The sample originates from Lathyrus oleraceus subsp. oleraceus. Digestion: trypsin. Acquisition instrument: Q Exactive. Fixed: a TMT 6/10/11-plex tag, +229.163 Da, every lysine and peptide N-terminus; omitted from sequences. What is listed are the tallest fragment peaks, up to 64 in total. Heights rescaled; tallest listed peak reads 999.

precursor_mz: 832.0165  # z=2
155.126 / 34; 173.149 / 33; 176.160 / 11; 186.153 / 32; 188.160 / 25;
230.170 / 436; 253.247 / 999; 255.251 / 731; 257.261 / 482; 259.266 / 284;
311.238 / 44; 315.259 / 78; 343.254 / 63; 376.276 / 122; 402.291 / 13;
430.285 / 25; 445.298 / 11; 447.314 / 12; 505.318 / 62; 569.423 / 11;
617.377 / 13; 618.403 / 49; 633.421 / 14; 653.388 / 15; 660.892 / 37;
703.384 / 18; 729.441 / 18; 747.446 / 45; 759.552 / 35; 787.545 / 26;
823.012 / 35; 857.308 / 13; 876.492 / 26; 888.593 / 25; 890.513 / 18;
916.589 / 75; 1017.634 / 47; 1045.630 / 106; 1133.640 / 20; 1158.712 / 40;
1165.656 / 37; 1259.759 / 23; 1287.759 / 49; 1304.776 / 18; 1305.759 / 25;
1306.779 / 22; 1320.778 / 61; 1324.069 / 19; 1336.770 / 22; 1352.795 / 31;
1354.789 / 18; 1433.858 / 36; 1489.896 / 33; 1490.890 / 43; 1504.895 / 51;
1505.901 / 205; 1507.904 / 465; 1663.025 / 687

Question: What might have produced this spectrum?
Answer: LSKEEIEK
Confidence in the match: high

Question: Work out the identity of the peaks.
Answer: 376.276 y1+ +K, 505.318 y2+ +E, 618.403 y3+ +I, 747.446 y4+ +E, 876.492 y5+ +E, 617.377 y6++ +K, 1320.778 y7+ +S, 660.892 y7++, 343.254 b1+ +L, 430.285 b2+ +S, 787.545 b3+ +K, 916.589 b4+ +E, 1045.630 b5+ +E, 1158.712 b6+ +I, 1287.759 b7+ +E, 729.441 y4-H2O+, 315.259 a1+, 402.291 a2+, 759.552 a3+, 888.593 a4+, 1017.634 a5+, 1259.759 a7+, 823.012 precursor-H2O++, 1663.025 precursor+, 230.170 whole tag

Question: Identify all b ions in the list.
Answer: b1, b2, b3, b4, b5, b6 and b7.

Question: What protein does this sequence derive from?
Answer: 70-kilodalton heat shock protein (KIW84_035566, A0A9D5B0W0, Pisum sativum), residues 516 to 523; it is shared, with other genes numbering 6.